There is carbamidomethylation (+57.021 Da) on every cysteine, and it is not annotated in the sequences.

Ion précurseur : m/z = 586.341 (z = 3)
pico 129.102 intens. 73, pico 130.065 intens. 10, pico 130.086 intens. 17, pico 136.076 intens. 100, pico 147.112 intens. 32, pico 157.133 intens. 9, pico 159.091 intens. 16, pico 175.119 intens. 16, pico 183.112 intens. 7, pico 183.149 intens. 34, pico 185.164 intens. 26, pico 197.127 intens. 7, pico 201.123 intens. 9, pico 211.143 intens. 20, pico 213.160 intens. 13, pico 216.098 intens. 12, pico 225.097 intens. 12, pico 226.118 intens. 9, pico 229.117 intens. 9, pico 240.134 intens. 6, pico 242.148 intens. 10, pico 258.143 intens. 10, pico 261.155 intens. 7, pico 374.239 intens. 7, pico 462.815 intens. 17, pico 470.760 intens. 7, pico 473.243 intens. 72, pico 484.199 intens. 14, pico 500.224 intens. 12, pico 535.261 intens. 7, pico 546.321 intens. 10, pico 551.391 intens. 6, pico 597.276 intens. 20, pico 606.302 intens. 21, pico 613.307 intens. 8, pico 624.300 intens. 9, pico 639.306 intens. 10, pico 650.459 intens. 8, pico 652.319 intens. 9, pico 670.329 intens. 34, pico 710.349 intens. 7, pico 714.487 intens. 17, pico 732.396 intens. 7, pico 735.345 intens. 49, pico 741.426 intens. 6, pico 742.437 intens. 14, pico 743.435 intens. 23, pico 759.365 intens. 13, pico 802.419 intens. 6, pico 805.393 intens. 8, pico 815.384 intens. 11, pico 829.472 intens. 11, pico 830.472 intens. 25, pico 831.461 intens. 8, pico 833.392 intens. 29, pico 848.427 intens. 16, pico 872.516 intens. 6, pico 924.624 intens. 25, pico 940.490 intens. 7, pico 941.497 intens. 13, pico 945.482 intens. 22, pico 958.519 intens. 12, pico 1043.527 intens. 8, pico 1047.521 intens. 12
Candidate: HSQFIGYPIKLVVQK - near certain
Chemical formula: C84H133N21O20 | Explained intensity: 41% | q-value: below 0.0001 | From protein: Heat shock protein 83 (A0A7M7GKI1) | Protein's organism: Nasonia vitripennis
Ions assigned:
ion	m/z
y1-H2O+	129.10
y1-NH3+	130.09
imm. Y	136.08
y1+	147.11
b2+	225.10
y2-NH3+	258.14
y3+	374.24
y8++	462.82
b4+	500.22
internal-PIKLV	551.39
b5+	613.31
internal-PIKLVV	650.46
b6-H2O+	652.32
b6+	670.33
y6+	714.49
a7+	805.39
b7-H2O+	815.38
b7+	833.39
y8+	924.62
b9+	1043.53

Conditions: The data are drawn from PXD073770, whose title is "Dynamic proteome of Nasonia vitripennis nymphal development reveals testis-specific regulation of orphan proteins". Organism of origin: Nasonia vitripennis. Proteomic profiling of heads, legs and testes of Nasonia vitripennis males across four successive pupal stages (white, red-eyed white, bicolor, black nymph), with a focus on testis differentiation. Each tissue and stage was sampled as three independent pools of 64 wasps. The digest was prepared with trypsin. Acquisition instrument: Q Exactive HF.